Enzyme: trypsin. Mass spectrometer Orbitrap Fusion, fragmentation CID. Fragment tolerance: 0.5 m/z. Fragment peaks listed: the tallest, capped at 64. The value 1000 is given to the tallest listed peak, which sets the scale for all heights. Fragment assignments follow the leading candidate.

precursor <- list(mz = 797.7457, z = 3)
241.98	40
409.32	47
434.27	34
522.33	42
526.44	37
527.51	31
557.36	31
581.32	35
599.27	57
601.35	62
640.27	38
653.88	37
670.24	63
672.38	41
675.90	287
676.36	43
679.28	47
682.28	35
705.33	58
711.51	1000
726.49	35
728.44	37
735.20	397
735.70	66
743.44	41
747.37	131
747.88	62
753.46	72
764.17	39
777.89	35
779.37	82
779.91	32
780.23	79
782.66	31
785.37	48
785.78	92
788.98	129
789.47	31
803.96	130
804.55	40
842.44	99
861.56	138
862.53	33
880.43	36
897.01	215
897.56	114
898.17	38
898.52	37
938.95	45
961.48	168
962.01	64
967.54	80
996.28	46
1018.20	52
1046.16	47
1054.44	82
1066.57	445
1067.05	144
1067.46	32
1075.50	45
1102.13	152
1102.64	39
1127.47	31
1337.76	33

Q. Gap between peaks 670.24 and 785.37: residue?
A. Delta = 115.13; match: aspartate (D) (residue mass 115.03).

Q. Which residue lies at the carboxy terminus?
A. The residue is arginine (R).

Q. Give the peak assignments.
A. 409.32 -> y3+ +YAR | 522.33 -> y4+ +L | 779.37 -> y7+ +GSI | 967.54 -> y9+ +ST | 1127.47 -> y10+ +C(+57.02) | 1337.76 -> y12+ +PL | 803.96 -> y14++ +IR | 861.56 -> y15++ +D | 897.01 -> y16++ +A | 961.48 -> y17++ +E | 1018.20 -> y18++ +L | 1066.57 -> y19++ +P | 711.51 -> y19+++ | 1102.13 -> y20++ +A | 735.20 -> y20+++ | 599.27 -> b6+ | 670.24 -> b7+ +A | 785.37 -> b8+ +D | 1054.44 -> b10+ +IR | 241.98 -> b3-H2O+ | 581.32 -> b6-H2O+ | 747.37 -> y13++ or b14-H2O++

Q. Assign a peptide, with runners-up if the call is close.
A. TSAPLEADIRPLC(+57.02)STGSILYAR [almost certain, 99%]

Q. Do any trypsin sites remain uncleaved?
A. Zero.

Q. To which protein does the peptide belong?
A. inorganic diphosphatase (AB1Y20_002142, A0AB34JAU1), residues 122 to 143.